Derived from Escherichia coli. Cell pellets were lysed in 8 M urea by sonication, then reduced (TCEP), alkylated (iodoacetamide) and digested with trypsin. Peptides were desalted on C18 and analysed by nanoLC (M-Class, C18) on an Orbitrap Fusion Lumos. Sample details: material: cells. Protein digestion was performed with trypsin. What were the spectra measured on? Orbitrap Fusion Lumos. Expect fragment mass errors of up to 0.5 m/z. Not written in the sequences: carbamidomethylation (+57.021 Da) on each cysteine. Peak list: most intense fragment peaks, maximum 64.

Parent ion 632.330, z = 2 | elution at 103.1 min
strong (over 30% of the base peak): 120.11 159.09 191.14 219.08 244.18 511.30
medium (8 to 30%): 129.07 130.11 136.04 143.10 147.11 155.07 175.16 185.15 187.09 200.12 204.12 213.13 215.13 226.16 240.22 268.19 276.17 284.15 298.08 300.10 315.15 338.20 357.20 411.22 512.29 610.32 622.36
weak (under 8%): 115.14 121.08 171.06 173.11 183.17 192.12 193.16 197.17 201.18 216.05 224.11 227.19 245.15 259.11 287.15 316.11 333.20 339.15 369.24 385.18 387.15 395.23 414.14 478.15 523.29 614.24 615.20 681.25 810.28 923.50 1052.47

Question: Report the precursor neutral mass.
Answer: Applying (m/z − 1.00728) × 2 yields 1262.645 Da.

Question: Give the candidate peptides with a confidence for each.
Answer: FAGYWQPGLPK
Assignment confidence: 99%

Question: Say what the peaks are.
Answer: 147.11 = y1, 244.18 = y2, 357.20 = y3, 414.14 = y4, 511.30 = y5, 523.29 = y9++, 219.08 = b2, 276.17 = b3, 129.07 = y1-H2O, 226.16 = y2-H2O, 622.36 = y6-NH3, 259.11 = b3-NH3, 191.14 = a2, 411.22 = a4, 136.04 = immonium Y, 159.09 = immonium W, 512.29 = y5 M+1